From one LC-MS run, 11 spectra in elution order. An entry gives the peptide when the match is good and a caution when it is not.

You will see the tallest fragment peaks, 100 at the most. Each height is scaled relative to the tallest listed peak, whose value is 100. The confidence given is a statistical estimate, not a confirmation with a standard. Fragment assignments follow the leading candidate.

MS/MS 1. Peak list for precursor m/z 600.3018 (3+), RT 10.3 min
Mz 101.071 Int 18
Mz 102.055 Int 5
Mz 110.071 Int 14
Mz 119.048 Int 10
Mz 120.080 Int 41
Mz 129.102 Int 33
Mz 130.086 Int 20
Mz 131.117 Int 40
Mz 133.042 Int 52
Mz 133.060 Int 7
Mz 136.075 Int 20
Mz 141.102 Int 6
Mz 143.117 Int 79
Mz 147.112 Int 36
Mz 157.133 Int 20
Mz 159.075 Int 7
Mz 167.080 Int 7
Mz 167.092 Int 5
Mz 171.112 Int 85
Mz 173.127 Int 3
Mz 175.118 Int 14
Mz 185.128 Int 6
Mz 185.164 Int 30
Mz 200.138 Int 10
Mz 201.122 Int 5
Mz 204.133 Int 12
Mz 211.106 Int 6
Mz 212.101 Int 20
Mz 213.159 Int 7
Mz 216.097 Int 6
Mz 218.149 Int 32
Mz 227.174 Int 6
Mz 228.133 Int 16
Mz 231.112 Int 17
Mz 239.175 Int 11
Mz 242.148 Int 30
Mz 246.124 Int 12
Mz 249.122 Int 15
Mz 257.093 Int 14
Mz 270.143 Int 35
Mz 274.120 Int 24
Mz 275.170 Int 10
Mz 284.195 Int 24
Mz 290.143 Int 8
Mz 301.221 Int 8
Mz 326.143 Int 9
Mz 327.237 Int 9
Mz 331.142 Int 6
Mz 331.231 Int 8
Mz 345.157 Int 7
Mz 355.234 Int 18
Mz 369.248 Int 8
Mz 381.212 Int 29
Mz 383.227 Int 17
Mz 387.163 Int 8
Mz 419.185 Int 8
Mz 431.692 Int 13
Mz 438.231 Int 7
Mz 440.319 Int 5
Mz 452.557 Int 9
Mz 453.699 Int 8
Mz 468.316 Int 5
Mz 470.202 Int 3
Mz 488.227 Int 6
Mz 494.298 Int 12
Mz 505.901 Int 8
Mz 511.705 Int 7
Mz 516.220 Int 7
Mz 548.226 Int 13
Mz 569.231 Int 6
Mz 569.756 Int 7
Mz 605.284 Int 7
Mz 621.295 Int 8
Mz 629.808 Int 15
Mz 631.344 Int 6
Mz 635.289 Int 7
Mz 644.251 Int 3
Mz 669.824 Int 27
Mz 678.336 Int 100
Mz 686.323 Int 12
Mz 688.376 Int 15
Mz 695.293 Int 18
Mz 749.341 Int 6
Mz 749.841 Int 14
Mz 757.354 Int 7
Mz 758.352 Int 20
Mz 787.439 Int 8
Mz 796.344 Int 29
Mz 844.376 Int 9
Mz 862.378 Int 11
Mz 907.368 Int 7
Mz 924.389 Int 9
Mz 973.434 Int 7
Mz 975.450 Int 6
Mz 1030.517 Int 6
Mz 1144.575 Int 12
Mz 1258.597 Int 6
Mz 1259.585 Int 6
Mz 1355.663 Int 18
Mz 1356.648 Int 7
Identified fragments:
147.112	y1
218.149	y2
381.212	y3
494.298	y4
688.376	y5
787.439	y6
1030.517	y8
1144.575	y9
1258.597	y10
629.808	y10++
1355.663	y11
678.336	y11++
758.352	y12++
505.901	y12+++
171.112	b2
284.195	b3
129.102	y1-H2O
130.086	y1-NH3
200.138	y2-H2O
201.122	y2-NH3
621.295	y10-NH3++
669.824	y11-NH3++
749.341	y12-H2O++
749.841	y12-NH3++
143.117	a2
326.143	internal PNN
345.157	internal ALC[Carbamidomethyl]
569.231	internal PNNNE
102.055	E immonium
110.071	H immonium
133.042	C(cam) immonium
136.075	Y immonium
Best candidate: VALC[Carbamidomethyl]PNNNEVH[Carbamidomethyl]IYAK - favoured, 75%

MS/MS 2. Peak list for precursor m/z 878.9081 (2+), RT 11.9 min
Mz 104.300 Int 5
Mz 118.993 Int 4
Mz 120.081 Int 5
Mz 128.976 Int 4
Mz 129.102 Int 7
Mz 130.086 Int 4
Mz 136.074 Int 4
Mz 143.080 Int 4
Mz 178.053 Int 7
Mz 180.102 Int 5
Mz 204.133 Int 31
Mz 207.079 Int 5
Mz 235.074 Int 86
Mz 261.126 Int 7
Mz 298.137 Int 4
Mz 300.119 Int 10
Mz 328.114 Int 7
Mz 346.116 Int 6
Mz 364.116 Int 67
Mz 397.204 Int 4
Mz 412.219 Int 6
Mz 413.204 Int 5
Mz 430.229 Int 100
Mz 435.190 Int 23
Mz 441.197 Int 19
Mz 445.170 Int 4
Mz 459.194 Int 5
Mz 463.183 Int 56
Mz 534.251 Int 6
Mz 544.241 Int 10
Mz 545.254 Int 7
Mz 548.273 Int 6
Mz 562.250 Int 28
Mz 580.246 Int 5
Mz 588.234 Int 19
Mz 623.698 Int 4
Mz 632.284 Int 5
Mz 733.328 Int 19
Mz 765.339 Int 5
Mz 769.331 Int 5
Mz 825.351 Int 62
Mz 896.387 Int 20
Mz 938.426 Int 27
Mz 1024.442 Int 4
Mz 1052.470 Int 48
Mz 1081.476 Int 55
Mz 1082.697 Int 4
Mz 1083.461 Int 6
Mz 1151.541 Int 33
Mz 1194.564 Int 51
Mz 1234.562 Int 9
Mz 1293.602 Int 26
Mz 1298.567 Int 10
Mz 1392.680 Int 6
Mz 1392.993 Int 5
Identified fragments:
204.133	y2
430.229	y4
545.254	y5
632.284	y6
733.328	y7
896.387	y8
1024.442	y9
1081.476	y10
1194.564	y11
1392.680	y13
235.074	b2
364.116	b3
463.183	b4
562.250	b5
129.102	y1-H2O
130.086	y1-NH3
412.219	y4-H2O
413.204	y4-NH3
300.119	b3-CH4SO
445.170	b4-H2O
544.241	b5-H2O
207.079	a2
435.190	a4
136.074	Y immonium
Best candidate: M[Oxidation]SEVVLGQYTSDPEGK at M+1 - secure, 99%
Intensity explained: 63%
Protein: Glucose-6-phosphate 1-dehydrogenase (g6pd-1, Q557D2)

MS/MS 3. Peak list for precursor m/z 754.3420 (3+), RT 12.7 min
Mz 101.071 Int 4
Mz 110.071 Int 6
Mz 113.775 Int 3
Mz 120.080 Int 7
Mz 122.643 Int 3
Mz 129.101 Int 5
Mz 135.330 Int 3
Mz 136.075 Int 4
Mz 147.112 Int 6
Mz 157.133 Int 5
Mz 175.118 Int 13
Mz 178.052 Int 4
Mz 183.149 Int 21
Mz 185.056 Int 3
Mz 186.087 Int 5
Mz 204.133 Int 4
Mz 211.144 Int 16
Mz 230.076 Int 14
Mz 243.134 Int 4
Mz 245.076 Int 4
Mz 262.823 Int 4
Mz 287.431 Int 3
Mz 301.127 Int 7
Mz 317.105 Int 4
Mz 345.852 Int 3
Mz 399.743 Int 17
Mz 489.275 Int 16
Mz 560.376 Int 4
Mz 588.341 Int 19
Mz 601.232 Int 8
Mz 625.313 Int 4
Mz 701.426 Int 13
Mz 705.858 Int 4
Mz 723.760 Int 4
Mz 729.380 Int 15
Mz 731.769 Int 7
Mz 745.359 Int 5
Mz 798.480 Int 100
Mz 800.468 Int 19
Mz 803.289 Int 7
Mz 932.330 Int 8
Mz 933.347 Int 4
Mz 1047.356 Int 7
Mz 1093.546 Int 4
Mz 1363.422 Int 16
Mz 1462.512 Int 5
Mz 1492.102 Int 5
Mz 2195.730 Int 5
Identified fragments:
175.118	y1
489.275	y4
588.341	y5
701.426	y6
798.480	y7
399.743	y7++
301.127	b2
601.232	b5
803.289	b7
932.330	b8
1047.356	b9
1462.512	b13
731.769	b13++
183.149	internal PL-CO
211.144	internal PL
230.076	internal N[Deamidated]N
245.076	internal DE
317.105	internal SN[Deamidated]N
110.071	H immonium
136.075	Y immonium
Best candidate: HYGNESDEDSN[Deamidated]NVPLVSLNR at M+1 - uncertain, 50%; else HYGNESDEDSNN[Deamidated]VPLVSLNR at M+1 - outside chance, 35%
Protein: t-SNARE family protein (syn16A, Q551H5)

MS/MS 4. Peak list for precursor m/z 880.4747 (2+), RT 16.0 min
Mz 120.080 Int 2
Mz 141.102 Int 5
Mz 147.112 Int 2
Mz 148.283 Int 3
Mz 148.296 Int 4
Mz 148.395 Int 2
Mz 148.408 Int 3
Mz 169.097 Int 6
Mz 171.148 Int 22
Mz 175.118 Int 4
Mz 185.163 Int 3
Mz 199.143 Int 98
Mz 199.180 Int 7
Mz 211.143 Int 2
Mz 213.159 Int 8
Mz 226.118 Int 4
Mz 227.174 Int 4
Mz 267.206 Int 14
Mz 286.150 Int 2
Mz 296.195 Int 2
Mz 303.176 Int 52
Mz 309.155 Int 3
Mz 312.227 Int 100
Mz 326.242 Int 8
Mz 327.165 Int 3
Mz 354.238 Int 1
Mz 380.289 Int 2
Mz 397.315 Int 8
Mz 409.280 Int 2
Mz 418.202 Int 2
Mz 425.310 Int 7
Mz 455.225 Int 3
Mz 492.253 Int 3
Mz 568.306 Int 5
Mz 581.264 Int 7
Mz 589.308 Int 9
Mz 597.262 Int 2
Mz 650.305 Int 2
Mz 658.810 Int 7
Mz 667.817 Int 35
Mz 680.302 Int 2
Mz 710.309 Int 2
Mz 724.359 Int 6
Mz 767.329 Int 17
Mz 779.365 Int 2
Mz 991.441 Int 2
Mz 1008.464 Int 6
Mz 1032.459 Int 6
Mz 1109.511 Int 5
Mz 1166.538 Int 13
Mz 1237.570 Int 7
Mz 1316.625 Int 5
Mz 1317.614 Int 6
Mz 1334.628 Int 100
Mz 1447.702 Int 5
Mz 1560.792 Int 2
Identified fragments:
175.118	y1
303.176	y2
418.202	y3
581.264	y4
710.309	y5
767.329	y6
1008.464	y8
1109.511	y9
1166.538	y10
1237.570	y11
1334.628	y12
667.817	y12++
1447.702	y13
724.359	y13++
1560.792	y14
199.143	b2
312.227	b3
425.310	b4
286.150	y2-NH3
991.441	y8-NH3
1316.625	y12-H2O
658.810	y12-H2O++
171.148	a2
397.315	a4
141.102	internal PA-CO
169.097	internal PA
185.163	internal VL-CO
199.180	internal LL-CO
211.143	internal LP
213.159	internal VL
226.118	internal PAG
227.174	internal LL
326.242	internal VLL
327.165	internal PAGT
455.225	internal PAGTQ
568.306	internal PAGTQL
Best candidate: VVLLPAGTQLGEYDQR at M+1 - secure, 99%
Intensity explained: 89%
Protein: Uncharacterized transmembrane protein DDB_G0281067 (DDB_G0281067, Q54UI0)

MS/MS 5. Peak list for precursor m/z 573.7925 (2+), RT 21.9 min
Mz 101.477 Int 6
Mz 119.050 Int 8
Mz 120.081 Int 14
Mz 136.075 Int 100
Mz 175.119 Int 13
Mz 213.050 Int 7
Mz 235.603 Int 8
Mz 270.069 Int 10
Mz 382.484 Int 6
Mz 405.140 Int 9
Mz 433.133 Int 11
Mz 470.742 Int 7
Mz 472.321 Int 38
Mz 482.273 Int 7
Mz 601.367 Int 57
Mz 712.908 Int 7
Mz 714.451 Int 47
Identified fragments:
175.119	y1
472.321	y4
601.367	y5
714.451	y6
213.050	b2
270.069	b3
433.133	b4
405.140	a4
136.075	Y immonium
Best candidate: D[Dehydrated]DGYLEAILR - uncertain, 45%; else DD[Dehydrated]GYLEAILR - uncertain, 45%
These differ only in where the modification sits.
Protein: V-type proton ATPase subunit d (vatD-1, P54641)

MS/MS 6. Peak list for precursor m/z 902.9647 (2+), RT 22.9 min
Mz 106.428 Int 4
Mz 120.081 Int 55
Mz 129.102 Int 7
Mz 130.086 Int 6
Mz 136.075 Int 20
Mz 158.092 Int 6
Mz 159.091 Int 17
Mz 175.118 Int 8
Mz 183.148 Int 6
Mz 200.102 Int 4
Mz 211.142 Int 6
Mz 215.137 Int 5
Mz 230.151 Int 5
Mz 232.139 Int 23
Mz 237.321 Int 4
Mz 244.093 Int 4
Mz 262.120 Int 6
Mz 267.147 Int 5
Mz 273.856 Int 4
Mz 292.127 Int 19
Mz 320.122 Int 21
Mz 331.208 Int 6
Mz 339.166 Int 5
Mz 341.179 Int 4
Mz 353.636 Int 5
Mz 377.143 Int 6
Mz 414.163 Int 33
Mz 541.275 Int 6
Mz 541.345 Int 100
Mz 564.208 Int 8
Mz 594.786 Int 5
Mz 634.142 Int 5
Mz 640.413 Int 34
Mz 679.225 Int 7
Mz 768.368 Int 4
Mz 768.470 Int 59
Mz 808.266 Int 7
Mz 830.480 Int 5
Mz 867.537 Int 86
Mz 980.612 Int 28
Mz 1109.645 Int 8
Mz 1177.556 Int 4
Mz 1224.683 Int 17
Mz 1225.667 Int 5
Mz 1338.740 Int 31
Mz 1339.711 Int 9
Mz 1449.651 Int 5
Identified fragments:
175.118	y1
232.139	y2
331.208	y3
541.345	y5
640.413	y6
768.470	y7
867.537	y8
980.612	y9
1224.683	y11
1338.740	y12
320.122	b3
158.092	y1-NH3
564.208	b5-NH3
679.225	b6-NH3
808.266	b7-NH3
292.127	a3
183.148	internal PI-CO
211.142	internal PI
262.120	internal FN
377.143	internal FND
120.081	F immonium
Best candidate: N[Deamidated]GFFNDEIVQVPIVGR - probable, 90%
Precursor error: -0.4 ppm
Intensity explained: 74%
Protein: Probable acetyl-CoA acetyltransferase (DDB_G0271544, Q86AD9)

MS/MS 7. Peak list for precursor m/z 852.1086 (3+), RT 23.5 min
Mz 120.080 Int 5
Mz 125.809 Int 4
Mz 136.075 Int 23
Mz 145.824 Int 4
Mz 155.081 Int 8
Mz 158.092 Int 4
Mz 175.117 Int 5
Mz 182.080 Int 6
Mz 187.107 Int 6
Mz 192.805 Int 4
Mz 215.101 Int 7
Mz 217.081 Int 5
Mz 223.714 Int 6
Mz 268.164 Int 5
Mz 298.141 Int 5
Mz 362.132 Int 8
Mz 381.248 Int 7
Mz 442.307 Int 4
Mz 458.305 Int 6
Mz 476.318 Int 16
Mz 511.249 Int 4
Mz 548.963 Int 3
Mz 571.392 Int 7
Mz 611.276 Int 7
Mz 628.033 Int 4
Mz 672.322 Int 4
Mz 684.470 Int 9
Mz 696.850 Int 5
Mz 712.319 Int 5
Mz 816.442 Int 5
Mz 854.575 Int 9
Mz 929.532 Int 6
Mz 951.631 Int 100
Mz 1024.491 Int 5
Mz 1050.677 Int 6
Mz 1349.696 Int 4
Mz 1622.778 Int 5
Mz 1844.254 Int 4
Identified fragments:
175.117	y1
458.305	y4
571.392	y5
684.470	y6
854.575	y8
951.631	y9
476.318	y9++
611.276	b7
712.319	b8
158.092	y1-NH3
155.081	internal PG
217.081	internal DT
268.164	internal PGI
381.248	internal PGII
136.075	Y immonium
Best candidate: AGENPAATTYM[Oxidation]YDTVPGIILLVAR at M+2 - probable, 90%
Intensity explained: 66%
Protein: GPR180/TMEM145 transmembrane domain-containing protein (DDB_G0291340, Q54EU0)

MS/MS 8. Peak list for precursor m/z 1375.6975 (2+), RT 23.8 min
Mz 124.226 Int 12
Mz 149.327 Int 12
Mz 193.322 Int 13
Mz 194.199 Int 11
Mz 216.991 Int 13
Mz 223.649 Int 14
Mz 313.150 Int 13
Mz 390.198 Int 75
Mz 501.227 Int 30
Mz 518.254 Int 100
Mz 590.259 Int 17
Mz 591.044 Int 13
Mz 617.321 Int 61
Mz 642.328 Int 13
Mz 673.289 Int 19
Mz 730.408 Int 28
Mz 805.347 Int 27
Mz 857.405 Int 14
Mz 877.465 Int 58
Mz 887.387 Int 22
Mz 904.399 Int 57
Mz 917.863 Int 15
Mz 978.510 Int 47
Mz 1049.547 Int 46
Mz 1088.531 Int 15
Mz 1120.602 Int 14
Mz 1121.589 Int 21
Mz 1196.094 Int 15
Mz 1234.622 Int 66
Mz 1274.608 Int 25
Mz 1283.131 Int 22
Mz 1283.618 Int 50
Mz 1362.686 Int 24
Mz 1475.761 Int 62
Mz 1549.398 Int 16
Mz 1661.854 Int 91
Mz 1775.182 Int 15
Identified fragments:
390.198	y4
518.254	y5
617.321	y6
730.408	y7
877.465	y8
978.510	y9
1049.547	y10
1120.602	y11
1234.622	y12
1362.686	y13
1475.761	y14
1661.854	y15
1283.131	y24++
1088.531	b11
1274.608	b12
501.227	y5-NH3
642.328	b7-H2O
857.405	b9-H2O
313.150	internal PAGS
Best candidate: LAPAGSYNTNVWLQNAATFLVQGGEK at M+1 - secure, 99%
Intensity explained: 69%
Protein: Probable cycloartenol-C-24-methyltransferase 1 (smt1, Q54I98)

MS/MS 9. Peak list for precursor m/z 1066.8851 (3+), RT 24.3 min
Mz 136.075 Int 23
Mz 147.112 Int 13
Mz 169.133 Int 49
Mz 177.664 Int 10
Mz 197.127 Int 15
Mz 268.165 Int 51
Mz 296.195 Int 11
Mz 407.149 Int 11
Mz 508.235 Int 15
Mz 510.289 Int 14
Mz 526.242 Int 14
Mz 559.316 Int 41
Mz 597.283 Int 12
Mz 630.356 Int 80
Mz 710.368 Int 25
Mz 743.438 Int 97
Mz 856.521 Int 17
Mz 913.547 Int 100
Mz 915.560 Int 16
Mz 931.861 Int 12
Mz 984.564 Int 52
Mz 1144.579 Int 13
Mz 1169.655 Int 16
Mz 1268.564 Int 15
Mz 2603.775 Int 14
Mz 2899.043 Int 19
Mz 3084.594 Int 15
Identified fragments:
147.112	y1
559.316	y5
630.356	y6
743.438	y7
856.521	y8
913.547	y9
1169.655	y12
526.242	b5
597.283	b6
710.368	b7
508.235	b5-H2O
169.133	internal PV-CO
197.127	internal PV
268.165	internal APV
296.195	internal PVV
510.289	internal PVAIE
136.075	Y immonium
Best candidate: EEAPVAIEDLSNPVVVDSYNAAGIIANNAIK at M+2 - probable, 90%
Intensity explained: 77%
Protein: Proliferation-associated protein A (prlA, Q1ZXG4)

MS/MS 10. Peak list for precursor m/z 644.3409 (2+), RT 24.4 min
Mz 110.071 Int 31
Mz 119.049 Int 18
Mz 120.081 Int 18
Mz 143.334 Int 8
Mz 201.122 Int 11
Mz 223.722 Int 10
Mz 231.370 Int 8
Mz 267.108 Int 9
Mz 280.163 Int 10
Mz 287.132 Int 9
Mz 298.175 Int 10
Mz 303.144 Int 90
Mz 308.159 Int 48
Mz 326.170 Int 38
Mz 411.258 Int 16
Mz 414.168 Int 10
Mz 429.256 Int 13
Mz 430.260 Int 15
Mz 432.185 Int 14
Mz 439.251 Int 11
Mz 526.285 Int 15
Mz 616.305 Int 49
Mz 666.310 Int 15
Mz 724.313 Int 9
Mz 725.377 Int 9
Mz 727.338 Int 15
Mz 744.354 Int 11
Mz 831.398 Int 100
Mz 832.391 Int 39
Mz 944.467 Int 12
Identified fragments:
303.144	y2
432.185	y3
616.305	y5
744.354	y6
831.398	y7
944.467	y8
414.168	y3-H2O
727.338	y6-NH3
326.170	b3-NH3
439.251	b4-NH3
526.285	b5-NH3
725.377	b7-NH3
201.122	internal LS
267.108	internal EH
287.132	internal SQA
110.071	H immonium
120.081	F immonium
Best candidate: QTILSQALEHF at M+1 - secure, 99%
Intensity explained: 67%
Protein: Guanine nucleotide-binding protein alpha-4 subunit (gpaD, P34042)

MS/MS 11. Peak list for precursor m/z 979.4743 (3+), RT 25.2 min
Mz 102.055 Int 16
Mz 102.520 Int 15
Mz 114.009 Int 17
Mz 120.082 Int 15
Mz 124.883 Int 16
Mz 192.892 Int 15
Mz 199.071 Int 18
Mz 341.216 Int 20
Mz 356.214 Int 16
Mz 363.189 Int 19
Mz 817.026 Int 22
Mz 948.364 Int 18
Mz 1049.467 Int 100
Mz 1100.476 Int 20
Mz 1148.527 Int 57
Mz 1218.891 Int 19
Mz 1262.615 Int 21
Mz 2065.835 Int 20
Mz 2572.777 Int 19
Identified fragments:
363.189	y3
1049.467	y10
1148.527	y11
356.214	b3
1100.476	b9-NH3
102.055	a1
341.216	internal IVQ
Best candidate: EILQM[Oxidation]EEDLSEIVQLVGQDSLGESEK at M+2 - outside chance, 35%; else EILQ[Deamidated]M[Oxidation]EEDLSEIVQLVGQDSLGESEK at M+1 - outside chance, 20%; else EILQM[Oxidation]EEDLSEIVQ[Deamidated]LVGQDSLGESEK at M+1 - outside chance, 5%
Either deamidation, or the instrument picked a heavier isotope.

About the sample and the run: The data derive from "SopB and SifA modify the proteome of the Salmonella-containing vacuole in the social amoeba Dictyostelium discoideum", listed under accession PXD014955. The study covers Dictyostelium discoideum and Salmonella enterica subsp. enterica serovar Typhimurium str. 14028S. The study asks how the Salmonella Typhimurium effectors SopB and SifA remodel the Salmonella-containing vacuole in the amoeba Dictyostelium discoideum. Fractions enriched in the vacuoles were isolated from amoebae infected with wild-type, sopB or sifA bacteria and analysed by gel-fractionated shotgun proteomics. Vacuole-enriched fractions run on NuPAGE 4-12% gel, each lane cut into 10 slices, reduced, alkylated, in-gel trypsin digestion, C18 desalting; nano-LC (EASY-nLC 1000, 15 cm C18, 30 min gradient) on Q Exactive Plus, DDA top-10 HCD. Sample details: fraction: gel slice 7. The enzyme used for digestion was trypsin. Method used for fragmentation: HCD.